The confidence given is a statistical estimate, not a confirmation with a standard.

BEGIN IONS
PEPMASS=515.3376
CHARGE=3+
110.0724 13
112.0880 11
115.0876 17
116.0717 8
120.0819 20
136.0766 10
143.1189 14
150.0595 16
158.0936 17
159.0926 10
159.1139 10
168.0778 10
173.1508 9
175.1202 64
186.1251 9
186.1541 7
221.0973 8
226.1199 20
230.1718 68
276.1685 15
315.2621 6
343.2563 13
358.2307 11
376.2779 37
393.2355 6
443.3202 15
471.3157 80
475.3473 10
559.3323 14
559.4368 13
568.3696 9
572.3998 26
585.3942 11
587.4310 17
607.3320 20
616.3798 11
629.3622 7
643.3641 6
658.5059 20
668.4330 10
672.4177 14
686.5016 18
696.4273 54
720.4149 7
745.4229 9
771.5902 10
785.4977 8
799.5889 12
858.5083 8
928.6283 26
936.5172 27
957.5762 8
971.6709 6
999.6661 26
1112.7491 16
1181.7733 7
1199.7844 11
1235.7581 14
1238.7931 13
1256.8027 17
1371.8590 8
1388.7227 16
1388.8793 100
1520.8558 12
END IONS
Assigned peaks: 112.09 [imm. R-NH3] | 158.09 [y1-NH3] | 175.12 [y1] | 230.17 [tag ion] | 559.44 [a1] | 587.43 [b1] | 616.38 [y6] | 658.51 [a2] | 686.50 [b2] | 745.42 [y7] | 771.59 [a3] | 799.59 [b3] | 858.51 [y8] | 928.63 [b4] | 957.58 [y9] | 971.67 [a5] | 999.67 [b5] | 1112.75 [b6] | 1181.77 [b7-H2O] | 1199.78 [b7] | 1238.79 [b8-H2O] | 1256.80 [b8]
Assignment: (+229.16)-K(+229.16)VIEALSGIR (0.99)
Backbone bonds with an ion: 9 of 9
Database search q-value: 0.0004
Precursor neutral mass: 1542.991 Da
Stretches of unproven order: none

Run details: The specimen is from Cupriavidus necator H16. Sample conditions: strain: H16; material: cells. Digestion protease: trypsin. The instrument in this experiment was Q Exactive. The peak lists were processed by MaxQuant, which moves fragments of known charge to their 1+ m/z.